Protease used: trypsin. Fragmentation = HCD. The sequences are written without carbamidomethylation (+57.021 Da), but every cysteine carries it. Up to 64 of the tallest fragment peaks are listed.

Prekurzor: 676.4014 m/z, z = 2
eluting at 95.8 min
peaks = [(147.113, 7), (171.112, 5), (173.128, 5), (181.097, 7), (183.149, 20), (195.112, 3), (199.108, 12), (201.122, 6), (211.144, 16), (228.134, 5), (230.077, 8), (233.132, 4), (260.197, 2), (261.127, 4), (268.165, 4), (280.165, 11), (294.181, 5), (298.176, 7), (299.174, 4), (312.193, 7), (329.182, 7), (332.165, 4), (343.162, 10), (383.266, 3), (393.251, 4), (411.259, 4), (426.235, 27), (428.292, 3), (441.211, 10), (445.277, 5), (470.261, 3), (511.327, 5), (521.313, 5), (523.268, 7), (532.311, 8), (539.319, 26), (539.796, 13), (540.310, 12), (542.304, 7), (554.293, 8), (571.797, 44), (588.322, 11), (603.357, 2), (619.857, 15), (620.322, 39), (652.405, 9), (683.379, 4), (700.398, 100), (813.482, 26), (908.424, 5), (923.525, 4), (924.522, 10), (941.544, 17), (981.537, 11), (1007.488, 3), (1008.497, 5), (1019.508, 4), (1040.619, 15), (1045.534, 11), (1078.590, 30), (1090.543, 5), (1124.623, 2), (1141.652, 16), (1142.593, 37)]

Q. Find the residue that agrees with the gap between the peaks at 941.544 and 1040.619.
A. The gap amounts to 99.075; the matching residue is valine (V) at residue mass 99.068.

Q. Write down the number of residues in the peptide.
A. It has 13 residues.

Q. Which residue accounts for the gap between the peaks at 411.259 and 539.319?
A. Spacing 128.060 -> glutamine (Q), residue mass 128.059.

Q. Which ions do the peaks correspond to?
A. {"147.11": "y1 +K", "260.20": "y2 +L", "445.28": "y4 +GQ", "532.31": "y5 +S", "700.40": "y7 +PA", "813.48": "y8 +I", "941.54": "y9 +Q", "1040.62": "y10 +V", "1141.65": "y11 +T", "619.86": "y12++ +P", "211.14": "b2 +IP", "312.19": "b3 +T", "411.26": "b4 +V", "539.32": "b5 +Q", "652.41": "b6 +I", "683.38": "y7-NH3", "923.53": "y9-H2O", "924.52": "y9-NH3", "1124.62": "y11-NH3", "294.18": "b3-H2O", "393.25": "b4-H2O", "521.31": "b5-H2O", "183.15": "a2", "383.27": "a4", "511.33": "a5", "171.11": "PT-CO internal", "173.13": "TV-CO internal", "181.10": "PT-H2O internal", "199.11": "PT internal", "201.12": "TV internal", "228.13": "VQ internal", "280.17": "PTV-H2O internal", "298.18": "PTV internal", "299.17": "GQL internal", "329.18": "TVQ internal", "426.24": "PTVQ internal", "441.21": "PASGQ internal", "554.29": "PASGQL internal"}

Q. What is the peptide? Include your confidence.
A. IPTVQIPASGQLK, very strong, 99%

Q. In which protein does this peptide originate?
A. Iron-sulfur cluster-binding protein (Bd2614, Q6MK02, Bdellovibrio bacteriovorus), residues 428 to 440.

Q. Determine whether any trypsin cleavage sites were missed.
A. The peptide contains none.

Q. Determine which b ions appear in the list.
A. b2, b3, b4, b5 and b6.